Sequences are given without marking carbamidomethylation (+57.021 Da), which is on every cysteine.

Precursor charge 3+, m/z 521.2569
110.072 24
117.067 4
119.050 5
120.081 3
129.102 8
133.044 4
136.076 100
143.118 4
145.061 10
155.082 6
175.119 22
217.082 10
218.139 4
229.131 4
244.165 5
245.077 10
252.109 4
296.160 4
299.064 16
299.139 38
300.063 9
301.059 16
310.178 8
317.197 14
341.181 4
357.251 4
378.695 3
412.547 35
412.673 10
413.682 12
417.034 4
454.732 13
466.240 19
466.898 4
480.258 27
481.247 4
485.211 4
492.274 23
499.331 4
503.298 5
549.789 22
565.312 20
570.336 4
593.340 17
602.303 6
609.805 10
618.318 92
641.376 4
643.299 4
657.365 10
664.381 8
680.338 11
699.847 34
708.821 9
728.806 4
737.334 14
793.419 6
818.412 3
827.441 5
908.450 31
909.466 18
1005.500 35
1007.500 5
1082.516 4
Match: YYHDRYALYAAR
Confidence in the match: 99%
Modifications: none; Molecular formula: C73H100N20O19; Precursor error: +1.0 ppm; Share of listed intensity explained: 55%; Bond coverage: 10 of 11; Source protein: Ubiquitin carboxyl-terminal hydrolase 42 (USP42, Q9H9J4); Protein positions: 1061-1072; Organism: Homo sapiens; Measured neutral mass: 1560.749 Da
Interpreted peaks: {"110.072": "imm(H)", "136.076": "imm(Y)", "175.119": "y1", "229.131": "y2-NH3", "299.139": "a2", "317.197": "y3", "412.547": "y10+++", "480.258": "y4", "485.211": "b7++", "492.274": "y8++", "549.789": "y9++", "593.340": "y5", "609.805": "y10-NH3++", "618.318": "y10++", "664.381": "y6", "699.847": "y11++", "827.441": "y7", "1082.516": "b8"}

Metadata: Organism of origin: Homo sapiens. Sample details: strain: U2OS; extract: His10-SUMO-2 conjugate purification (denaturing). Digestion enzyme: trypsin. Spectra were acquired by HCD fragmentation.